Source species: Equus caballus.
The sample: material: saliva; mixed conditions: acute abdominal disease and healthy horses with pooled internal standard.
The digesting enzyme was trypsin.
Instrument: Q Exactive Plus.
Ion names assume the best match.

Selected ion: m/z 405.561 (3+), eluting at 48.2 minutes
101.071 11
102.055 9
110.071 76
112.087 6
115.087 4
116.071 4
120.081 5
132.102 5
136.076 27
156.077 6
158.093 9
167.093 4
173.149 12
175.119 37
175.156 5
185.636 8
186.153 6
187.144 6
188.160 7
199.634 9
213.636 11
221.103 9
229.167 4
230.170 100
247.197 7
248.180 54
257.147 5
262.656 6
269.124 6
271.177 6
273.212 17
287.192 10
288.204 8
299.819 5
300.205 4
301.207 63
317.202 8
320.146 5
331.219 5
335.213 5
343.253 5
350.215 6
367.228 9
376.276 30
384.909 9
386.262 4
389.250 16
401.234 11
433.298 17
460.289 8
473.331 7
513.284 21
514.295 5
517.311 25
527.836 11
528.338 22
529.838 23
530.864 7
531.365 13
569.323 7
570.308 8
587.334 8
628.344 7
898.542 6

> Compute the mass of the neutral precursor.
M = (m/z − 1.00728) × 3 = 1213.661 Da.

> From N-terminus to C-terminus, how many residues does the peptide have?
10 residues long.

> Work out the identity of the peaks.
175.119 (y1 +R), 288.204 (y2 +L), 389.250 (y3 +T), 460.289 (y4 +A), 517.311 (y5 +G), 301.207 (b1 +[+229.1629]-A), 513.284 (b3 +PD), 570.308 (b4 +G), 158.093 (y1-NH3), 271.177 (y2-NH3), 628.344 (y6-NH3), 273.212 (a1), 101.071 (immonium Q), 112.087 (immonium R-NH3), 230.170 (whole tag)

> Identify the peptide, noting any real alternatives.
[+229.1629]-APDGQGATLR (prob. 99%)